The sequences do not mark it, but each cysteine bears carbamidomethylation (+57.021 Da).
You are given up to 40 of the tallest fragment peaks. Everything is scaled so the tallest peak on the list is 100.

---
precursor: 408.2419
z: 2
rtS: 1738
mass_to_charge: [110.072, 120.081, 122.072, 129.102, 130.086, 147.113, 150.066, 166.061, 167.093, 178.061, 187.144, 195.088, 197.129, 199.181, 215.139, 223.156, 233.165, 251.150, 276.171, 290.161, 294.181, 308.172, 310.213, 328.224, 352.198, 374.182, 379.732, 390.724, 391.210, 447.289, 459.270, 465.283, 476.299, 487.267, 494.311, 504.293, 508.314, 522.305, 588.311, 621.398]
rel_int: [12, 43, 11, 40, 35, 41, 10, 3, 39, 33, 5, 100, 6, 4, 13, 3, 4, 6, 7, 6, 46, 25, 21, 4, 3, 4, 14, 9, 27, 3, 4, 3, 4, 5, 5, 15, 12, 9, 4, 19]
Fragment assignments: y(1) 147.113, y(2) 294.181, y(4) 508.314, y(5) 621.398, y(6)++ 379.732, b(2) 195.088, b(3) 308.172, b(5) 522.305, y(1)-H2O 129.102, y(1)-NH3 130.086, y(2)-H2O 276.171, b(3)-H2O 290.161, b(4)-H2O 391.210, b(5)-H2O 504.293, a(2) 167.093, a(5) 494.311, int(LT-CO) 187.144, int(LT-H2O) 197.129, int(LT) 215.139, int(HL-CO) 223.156, int(HL) 251.150, int(LTL-H2O) 310.213, int(LTL) 328.224, int(HLT) 352.198, int(HLTL) 465.283, immonium H 110.072, immonium F 120.081
Putative IDs:
- GHLTLFK (confidence 0.99)
Mods: none
Chemical formula: C39H62N10O9
Monoisotopic mass: 814.4701 Da
Matched intensity: 85%
Bond coverage: 5 of 6
Neutral mass: 814.469 Da
Order not fixed by the main ion series: T4-L5

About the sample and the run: Recorded for this sample: run type: standard. Precursor fragmentation: HCD. The peptides are synthetic standards.